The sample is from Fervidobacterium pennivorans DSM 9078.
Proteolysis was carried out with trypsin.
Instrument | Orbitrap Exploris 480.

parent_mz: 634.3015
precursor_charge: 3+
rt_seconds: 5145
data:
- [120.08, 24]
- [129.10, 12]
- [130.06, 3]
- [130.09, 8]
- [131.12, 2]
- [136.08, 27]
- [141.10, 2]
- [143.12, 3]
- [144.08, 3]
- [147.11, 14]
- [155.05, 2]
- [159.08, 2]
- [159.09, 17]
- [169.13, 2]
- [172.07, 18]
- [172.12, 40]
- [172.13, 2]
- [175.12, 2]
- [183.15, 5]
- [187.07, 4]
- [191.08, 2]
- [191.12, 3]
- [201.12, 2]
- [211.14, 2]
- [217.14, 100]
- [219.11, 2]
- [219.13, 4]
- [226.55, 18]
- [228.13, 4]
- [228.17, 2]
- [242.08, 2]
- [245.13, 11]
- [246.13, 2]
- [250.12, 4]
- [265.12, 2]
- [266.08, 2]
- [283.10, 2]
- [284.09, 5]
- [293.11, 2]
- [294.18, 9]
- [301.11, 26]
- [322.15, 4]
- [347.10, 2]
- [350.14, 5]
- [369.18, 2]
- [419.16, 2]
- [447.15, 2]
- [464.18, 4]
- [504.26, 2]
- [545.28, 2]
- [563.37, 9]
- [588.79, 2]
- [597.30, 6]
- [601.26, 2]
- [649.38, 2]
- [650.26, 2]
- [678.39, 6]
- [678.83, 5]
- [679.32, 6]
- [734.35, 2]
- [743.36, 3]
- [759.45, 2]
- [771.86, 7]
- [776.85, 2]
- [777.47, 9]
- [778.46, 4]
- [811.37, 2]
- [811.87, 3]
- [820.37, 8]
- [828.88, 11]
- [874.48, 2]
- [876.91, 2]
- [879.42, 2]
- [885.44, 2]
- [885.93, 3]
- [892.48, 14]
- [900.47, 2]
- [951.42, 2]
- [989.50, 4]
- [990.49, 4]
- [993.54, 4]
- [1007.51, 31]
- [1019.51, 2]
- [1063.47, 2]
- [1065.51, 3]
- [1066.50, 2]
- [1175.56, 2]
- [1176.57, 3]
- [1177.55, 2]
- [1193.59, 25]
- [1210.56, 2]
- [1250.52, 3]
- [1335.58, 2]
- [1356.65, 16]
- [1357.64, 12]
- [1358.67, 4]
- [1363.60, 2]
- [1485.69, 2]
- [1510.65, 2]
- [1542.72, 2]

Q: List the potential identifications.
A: MINGEYWDDVDRIFK
Conf.: 99%

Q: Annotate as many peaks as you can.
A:
120.08	immonium F
129.10	y1-H2O
130.09	y1-NH3
136.08	immonium Y
144.08	NG-CO internal
147.11	y1
159.08	GE-CO internal
159.09	immonium W
172.07	NG internal
187.07	GE internal
217.14	a2
228.13	IN internal
245.13	b2
265.12	EY-CO internal
283.10	NGE-H2O internal
293.11	EY internal
294.18	y2
301.11	NGE internal
464.18	NGEY internal
504.26	y8²⁺
563.37	y4
588.79	y9-NH3²⁺
597.30	y9²⁺
678.39	y5
678.83	y10²⁺
734.35	y11-H2O²⁺
743.36	y11²⁺
759.45	y6-H2O
771.86	y12²⁺
777.47	y6
820.37	y13-NH3²⁺
828.88	y13²⁺
874.48	y7-H2O
876.91	y14-NH3²⁺
892.48	y7
989.50	y8-H2O
990.49	y8-NH3
1007.51	y8
1175.56	y9-H2O
1176.57	y9-NH3
1193.59	y9
1356.65	y10
1485.69	y11
1542.72	y12

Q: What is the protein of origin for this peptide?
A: D-ornithine 4,5-aminomutase S subunit (Ferpe_1993, H9UEU8), residues 104 to 118.